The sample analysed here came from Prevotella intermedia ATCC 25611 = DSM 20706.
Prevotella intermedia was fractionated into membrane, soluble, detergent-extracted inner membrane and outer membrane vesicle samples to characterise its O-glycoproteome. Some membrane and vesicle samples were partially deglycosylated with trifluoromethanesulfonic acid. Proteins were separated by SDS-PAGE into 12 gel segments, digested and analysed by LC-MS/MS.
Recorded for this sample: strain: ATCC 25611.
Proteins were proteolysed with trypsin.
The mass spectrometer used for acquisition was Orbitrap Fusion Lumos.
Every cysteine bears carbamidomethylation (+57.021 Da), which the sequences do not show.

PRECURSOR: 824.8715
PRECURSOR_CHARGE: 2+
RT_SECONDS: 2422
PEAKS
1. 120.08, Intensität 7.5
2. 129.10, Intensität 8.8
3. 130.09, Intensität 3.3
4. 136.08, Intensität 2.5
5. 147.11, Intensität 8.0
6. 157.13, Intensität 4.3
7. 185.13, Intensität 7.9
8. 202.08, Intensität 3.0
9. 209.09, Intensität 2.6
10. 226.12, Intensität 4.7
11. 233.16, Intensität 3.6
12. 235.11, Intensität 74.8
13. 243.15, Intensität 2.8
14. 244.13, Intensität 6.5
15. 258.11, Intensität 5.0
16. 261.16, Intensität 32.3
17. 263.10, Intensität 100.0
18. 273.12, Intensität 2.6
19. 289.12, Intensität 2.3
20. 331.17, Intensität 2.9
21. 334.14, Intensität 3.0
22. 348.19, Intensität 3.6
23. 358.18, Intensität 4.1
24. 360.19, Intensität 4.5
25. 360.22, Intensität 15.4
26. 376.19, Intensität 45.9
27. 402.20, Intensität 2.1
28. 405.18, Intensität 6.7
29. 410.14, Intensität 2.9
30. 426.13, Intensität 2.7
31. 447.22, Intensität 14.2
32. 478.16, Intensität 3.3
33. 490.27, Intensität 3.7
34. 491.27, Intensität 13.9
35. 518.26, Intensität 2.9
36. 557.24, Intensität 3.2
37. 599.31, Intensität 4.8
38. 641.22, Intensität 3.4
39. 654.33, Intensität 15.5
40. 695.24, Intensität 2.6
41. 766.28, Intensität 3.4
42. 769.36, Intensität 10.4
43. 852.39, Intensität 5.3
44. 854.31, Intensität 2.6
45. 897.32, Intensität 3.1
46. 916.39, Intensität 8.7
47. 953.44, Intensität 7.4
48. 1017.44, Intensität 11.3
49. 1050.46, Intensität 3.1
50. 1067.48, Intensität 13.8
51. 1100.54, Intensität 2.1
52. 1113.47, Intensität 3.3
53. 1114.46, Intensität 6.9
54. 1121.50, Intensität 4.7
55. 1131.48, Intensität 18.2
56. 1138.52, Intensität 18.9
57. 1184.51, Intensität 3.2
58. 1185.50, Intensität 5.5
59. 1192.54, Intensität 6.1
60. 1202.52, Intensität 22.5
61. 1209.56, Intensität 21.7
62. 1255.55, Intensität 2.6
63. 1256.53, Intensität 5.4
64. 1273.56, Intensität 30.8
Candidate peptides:
1. DFIAANTM(ox)DYMVNK (0.99)
Calculated monoisotopic mass: 1647.7273 Da; Mass error: +0.7 ppm; Intensity explained: 88%; Cleavages seen: 12 of 13; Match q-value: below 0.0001; Observed mass: 1647.728 Da
Annotated peaks: 263.10 (b(2)); 235.11 (a(2)); 376.19 (b(3)); 261.16 (y(2)); 1273.56 (y(11)); 1202.52 (y(10)); 1209.56 (y(11)-CH4SO); 1138.52 (y(10)-CH4SO); 1131.48 (y(9)); 654.33 (y(5)); 360.22 (y(3)); 447.22 (b(4)); 491.27 (y(4)); 1067.48 (y(9)-CH4SO); 1017.44 (y(8)); 769.36 (y(6)); 129.10 (y(1)-H2O); 916.39 (y(7)); 147.11 (y(1)); 185.13 (internal IA); 120.08 (imm F); 953.44 (y(8)-CH4SO); 1114.46 (y(9)-NH3); 244.13 (y(2)-NH3); 1185.50 (y(10)-NH3); 1256.53 (y(11)-NH3); 852.39 (y(7)-CH4SO); 157.13 (internal IA-CO); 358.18 (b(3)-H2O); 490.27 (a(5)); 348.19 (a(3)); 478.16 (internal NTM(ox)D); 130.09 (y(1)-NH3); 1113.47 (y(9)-H2O); 1184.51 (y(10)-H2O); 557.24 (y(9)-H2O++); 410.14 (internal DYM); 518.26 (b(5)); 243.15 (y(2)-H2O); 426.13 (internal M(ox)DY); 1255.55 (y(11)-H2O); 136.08 (imm Y)